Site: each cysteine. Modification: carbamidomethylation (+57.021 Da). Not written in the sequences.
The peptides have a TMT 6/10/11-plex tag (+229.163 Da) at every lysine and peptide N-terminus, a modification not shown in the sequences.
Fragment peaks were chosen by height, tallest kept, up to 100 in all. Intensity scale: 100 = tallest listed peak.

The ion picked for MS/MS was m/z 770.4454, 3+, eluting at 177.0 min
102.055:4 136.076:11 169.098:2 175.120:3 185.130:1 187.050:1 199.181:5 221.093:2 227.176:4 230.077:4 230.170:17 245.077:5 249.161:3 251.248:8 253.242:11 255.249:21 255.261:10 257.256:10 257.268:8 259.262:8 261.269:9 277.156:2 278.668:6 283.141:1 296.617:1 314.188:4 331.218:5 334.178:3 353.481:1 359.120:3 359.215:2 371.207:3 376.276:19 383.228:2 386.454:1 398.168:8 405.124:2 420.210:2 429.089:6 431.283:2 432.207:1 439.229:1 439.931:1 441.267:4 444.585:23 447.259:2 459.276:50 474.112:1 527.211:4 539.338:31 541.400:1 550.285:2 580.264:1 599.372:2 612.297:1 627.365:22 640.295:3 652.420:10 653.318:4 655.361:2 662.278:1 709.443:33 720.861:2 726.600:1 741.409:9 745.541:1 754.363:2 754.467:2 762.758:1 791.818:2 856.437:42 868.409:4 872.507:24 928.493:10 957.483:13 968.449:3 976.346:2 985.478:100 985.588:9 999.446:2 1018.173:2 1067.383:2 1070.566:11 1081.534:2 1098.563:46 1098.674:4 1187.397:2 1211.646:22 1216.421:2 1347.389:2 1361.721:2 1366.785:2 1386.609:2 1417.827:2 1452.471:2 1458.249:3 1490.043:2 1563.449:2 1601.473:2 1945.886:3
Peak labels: y1 +K = 376.276, y2 +Y = 539.338, y3 +L = 652.420, y4 +G = 709.443, y5 +Y = 872.507, y6 +L = 985.588, y7 +I = 1098.674, b1 +T = 331.218, b2 +Q = 459.276, b4 +PA = 627.365, b5 +N = 741.409, b6 +D = 856.437, b7 +E = 985.478, b8 +L = 1098.563, b9 +L = 1211.646, b2-H2O = 441.267, b7-NH3 = 968.449, b8-NH3 = 1081.534, a2 = 431.283, a4 = 599.372, a7 = 957.483, a8 = 1070.566, internal-PA = 169.098, internal-LL-CO = 199.181, internal-YG = 221.093, internal-LL = 227.176, internal-ND = 230.077, internal-DE = 245.077, internal-LY-CO = 249.161, internal-LY = 277.156, internal-PAN = 283.141, internal-LYG = 334.178, internal-NDE = 359.120, internal-PAND = 398.168, internal-ILYG = 447.259, internal-PANDE = 527.211, internal-PANDEL = 640.295, imm. E = 102.055, imm. Y = 136.076, intact tag = 230.170
Possible identities:
* TQPANDELLILYGLYK 0.99
Calculated mass: 2308.3084 Da
Cleavages seen: 14 of 15
Precursor neutral mass: 2308.314 Da
Order not shown by the fragments: P3-A4

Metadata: Source species: Cyprinodon variegatus. The sample: run type: fraction series; material: liver; sex: male; TMT mix: 5 ethinyl estradiol 100 ng/L pools and 5 solvent control (DMSO) pools; time: 7 days exposure. Digested with trypsin. MS instrument: LTQ Orbitrap Elite.